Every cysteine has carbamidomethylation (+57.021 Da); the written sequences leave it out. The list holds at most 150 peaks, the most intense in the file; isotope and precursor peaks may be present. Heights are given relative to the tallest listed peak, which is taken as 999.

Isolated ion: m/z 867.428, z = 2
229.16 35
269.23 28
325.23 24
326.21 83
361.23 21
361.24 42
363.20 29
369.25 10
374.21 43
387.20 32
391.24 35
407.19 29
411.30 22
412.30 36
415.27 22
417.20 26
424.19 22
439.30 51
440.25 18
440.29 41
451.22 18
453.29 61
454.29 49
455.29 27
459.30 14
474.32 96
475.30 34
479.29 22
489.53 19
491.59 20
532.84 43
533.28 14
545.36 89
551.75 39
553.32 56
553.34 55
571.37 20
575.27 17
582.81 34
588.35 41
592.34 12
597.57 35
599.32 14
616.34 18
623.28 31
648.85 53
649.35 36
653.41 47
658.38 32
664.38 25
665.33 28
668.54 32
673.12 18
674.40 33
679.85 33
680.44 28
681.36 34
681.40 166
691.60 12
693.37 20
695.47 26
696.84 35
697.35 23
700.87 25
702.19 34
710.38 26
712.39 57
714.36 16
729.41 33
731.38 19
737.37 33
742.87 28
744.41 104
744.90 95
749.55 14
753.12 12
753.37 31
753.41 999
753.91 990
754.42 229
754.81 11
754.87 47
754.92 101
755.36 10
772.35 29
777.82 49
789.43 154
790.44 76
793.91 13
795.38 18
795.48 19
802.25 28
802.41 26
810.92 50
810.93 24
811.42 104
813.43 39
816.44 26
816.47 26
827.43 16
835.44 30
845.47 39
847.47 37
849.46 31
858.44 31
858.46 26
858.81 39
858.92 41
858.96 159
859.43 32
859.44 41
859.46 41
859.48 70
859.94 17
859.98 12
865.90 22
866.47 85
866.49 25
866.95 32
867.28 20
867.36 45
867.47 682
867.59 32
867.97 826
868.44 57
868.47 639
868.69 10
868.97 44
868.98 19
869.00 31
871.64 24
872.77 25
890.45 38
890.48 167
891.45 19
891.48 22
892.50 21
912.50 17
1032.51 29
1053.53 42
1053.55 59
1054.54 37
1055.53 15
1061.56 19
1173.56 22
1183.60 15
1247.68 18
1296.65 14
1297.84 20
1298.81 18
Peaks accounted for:
m/z 361.24: y2 +WR
m/z 474.32: y3 +I
m/z 545.36: y4 +A
m/z 674.40: y5 +E
m/z 789.43: y6 +D
m/z 890.48: y7 +T
m/z 1053.55: y8 +Y
m/z 753.41: y12++
m/z 229.16: b2 +ID
m/z 326.21: b3 +P
m/z 439.30: b4 +I
m/z 553.32: b5 +N
m/z 681.40: b6 +Q
m/z 772.35: y6-NH3
m/z 744.41: y12-H2O++
m/z 664.38: b6-NH3
m/z 411.30: a4
m/z 653.41: a6
m/z 440.25: b4 13C
m/z 475.30: y3 13C
m/z 790.44: y6 13C
m/z 891.45: y7 13C
m/z 1054.54: y8 13C
Best candidate: IDPINQYTDEAIWR
Chance of being right: 0.90
Modified residues: none
Monoisotopic mass: 1732.8420 Da
Source protein: Metal resistance protein YCF1 (YCF1, P39109)
Species: Saccharomyces cerevisiae

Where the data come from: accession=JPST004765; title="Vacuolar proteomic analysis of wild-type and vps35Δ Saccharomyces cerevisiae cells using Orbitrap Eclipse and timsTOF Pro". The sample was sourced from Saccharomyces cerevisiae. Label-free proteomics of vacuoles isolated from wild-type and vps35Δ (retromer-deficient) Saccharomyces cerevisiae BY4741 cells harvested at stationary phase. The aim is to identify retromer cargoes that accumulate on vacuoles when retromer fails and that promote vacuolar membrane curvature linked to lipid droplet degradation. Recorded for this sample: strain: BY4741; material: isolated vacuoles; genotype: wild type; time: stationary phase. Proteins were digested with trypsin. MS2 resolution: low (0.5 m/z tolerance).